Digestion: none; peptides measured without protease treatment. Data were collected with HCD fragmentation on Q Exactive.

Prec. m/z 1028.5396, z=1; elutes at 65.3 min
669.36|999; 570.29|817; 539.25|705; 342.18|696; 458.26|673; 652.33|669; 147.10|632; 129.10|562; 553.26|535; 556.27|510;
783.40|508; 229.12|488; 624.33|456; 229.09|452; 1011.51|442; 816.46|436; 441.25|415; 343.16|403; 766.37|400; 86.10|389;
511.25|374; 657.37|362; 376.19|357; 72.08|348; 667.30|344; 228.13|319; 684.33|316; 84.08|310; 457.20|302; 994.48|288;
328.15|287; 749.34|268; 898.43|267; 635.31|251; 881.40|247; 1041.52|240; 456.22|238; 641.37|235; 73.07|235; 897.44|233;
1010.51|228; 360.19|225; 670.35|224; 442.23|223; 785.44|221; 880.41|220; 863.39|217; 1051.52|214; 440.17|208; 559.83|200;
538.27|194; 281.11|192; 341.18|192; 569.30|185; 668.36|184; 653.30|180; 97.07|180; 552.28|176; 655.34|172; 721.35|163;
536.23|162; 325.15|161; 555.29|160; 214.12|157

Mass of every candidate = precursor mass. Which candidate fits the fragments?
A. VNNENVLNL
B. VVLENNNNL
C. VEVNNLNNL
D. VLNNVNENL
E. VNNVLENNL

Result: C, VEVNNLNNL.

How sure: high, 99%
Identified fragments:
imm(V) 72.08
imm(L/I) 86.10
y2-H2O 228.13
b2 229.12
int EVN-H2O 325.15
y3-H2O 342.18
int EVN 343.16
y3 360.19
int VNNL 441.25
b4 442.23
int NNLN 456.22
int EVNN 457.20
b5-H2O 538.27
b5-NH3 539.25
b5 556.27
y5-NH3 570.29
b6-NH3 652.33
b6 669.36
y6-NH3 684.33
b7-NH3 766.37
b7 783.40
b8-NH3 880.41
b8 897.44
parent-NH3 1011.51